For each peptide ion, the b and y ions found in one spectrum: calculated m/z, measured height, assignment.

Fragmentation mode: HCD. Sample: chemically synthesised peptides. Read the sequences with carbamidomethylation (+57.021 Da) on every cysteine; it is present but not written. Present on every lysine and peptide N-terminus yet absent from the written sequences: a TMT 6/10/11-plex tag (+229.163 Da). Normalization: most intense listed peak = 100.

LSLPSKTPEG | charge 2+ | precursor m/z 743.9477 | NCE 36
(205.082, 2) <y2>,
(302.135, 19) <y3>,
(343.254, 71) <b1>,
(403.182, 5) <y4>,
(430.286, 91) <b2>,
(472.766, 4) <y7^2+>,
(542.860, 35) <b6^2+>,
(543.370, 100) <b3>,
(593.384, 57) <b7^2+>,
(640.423, 2) <b4>,
(706.432, 20) <b9^2+>,
(727.455, 7) <b5>,
(760.440, 7) <y5>,
(847.472, 8) <y6>,
(944.525, 77) <y7>,
(1057.609, 10) <y8>,
(1084.713, 3) <b6>,
(1144.641, 22) <y9>,
(1185.761, 3) <b7>

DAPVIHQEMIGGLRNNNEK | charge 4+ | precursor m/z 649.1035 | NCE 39
(253.163, 2) <y2^2+>,
(345.197, 57) <b1>,
(367.206, 3) <y4^2+>,
(376.276, 58) <y1>,
(416.234, 69) <b2>,
(431.753, 12) <b6^2+>,
(495.782, 10) <b7^2+>,
(505.318, 8) <y2>,
(513.287, 34) <b3>,
(560.303, 16) <b8^2+>,
(587.331, 2) <y8^2+>,
(612.355, 100) <b4>,
(615.841, 19) <y9^2+>,
(619.361, 4) <y3>,
(625.824, 4) <b9^2+>,
(672.383, 12) <y10^2+>,
(725.440, 54) <b5>,
(733.404, 5) <y4>,
(737.904, 14) <y11^2+>,
(802.425, 22) <y12^2+>,
(847.447, 6) <y5>,
(862.498, 5) <b6>,
(866.454, 17) <y13^2+>

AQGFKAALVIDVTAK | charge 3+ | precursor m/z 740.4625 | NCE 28
(301.207, 13) <b1>,
(376.276, 46) <y1>,
(429.266, 7) <b2>,
(447.313, 26) <y2>,
(486.287, 3) <b3>,
(495.810, 12) <b5^2+>,
(531.329, 18) <b6^2+>,
(548.361, 39) <y3>,
(566.848, 48) <b7^2+>,
(623.390, 91) <b8^2+>,
(633.356, 4) <b4>,
(647.429, 41) <y4>,
(672.924, 100) <b9^2+>,
(729.466, 32) <b10^2+>,
(762.456, 46) <y5>,
(786.979, 99) <b11^2+>,
(794.016, 3) <y11^2+>,
(836.514, 21) <b12^2+>,
(875.540, 47) <y6>,
(887.037, 15) <b13^2+>,
(896.061, 7) <y13^2+>,
(922.556, 7) <b14^2+>,
(960.090, 8) <y14^2+>,
(974.608, 19) <y7>,
(990.614, 2) <b5>,
(1087.692, 12) <y8>,
(1132.688, 4) <b7>,
(1158.729, 7) <y9>,
(1229.767, 4) <y10>,
(1245.772, 4) <b8>,
(1344.840, 6) <b9>

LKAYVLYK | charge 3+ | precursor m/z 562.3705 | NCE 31
(270.173, 1) <y2^2+>,
(326.715, 1) <y3^2+>,
(343.254, 9) <b1>,
(350.760, 19) <b2^2+>,
(376.276, 25) <y1>,
(386.278, 34) <b3^2+>,
(467.810, 97) <b4^2+>,
(517.344, 100) <b5^2+>,
(539.339, 65) <y2>,
(573.886, 82) <b6^2+>,
(652.423, 69) <y3>,
(655.418, 17) <b7^2+>,
(671.929, 24) <y7^2+>,
(751.492, 37) <y4>,
(914.555, 15) <y5>,
(934.613, 5) <b4>,
(985.592, 10) <y6>,
(1033.681, 7) <b5>,
(1146.765, 5) <b6>,
(1309.828, 2) <b7>

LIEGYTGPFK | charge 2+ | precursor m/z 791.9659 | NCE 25
(343.254, 100) <b1>,
(376.276, 48) <y1>,
(456.338, 79) <b2>,
(585.381, 100) <b3>,
(620.397, 42) <y3>,
(642.402, 21) <b4>,
(677.418, 60) <y4>,
(778.466, 67) <y5>,
(805.466, 46) <b5>,
(906.513, 49) <b6>,
(941.529, 22) <y6>,
(963.535, 31) <b7>,
(998.551, 96) <y7>,
(1127.593, 73) <y8>,
(1207.656, 21) <b9>,
(1240.677, 68) <y9>

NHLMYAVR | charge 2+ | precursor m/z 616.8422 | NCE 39
(175.119, 100) <y1>,
(274.187, 7) <y2>,
(344.213, 43) <b1>,
(345.224, 6) <y3>,
(363.202, 54) <b4^2+>,
(444.734, 32) <b5^2+>,
(445.239, 20) <y7^2+>,
(480.252, 15) <b6^2+>,
(481.272, 75) <b2>,
(508.288, 15) <y4>,
(594.356, 46) <b3>,
(639.328, 24) <y5>,
(725.397, 41) <b4>,
(752.412, 30) <y6>,
(888.460, 20) <b5>,
(889.471, 35) <y7>,
(959.497, 24) <b6>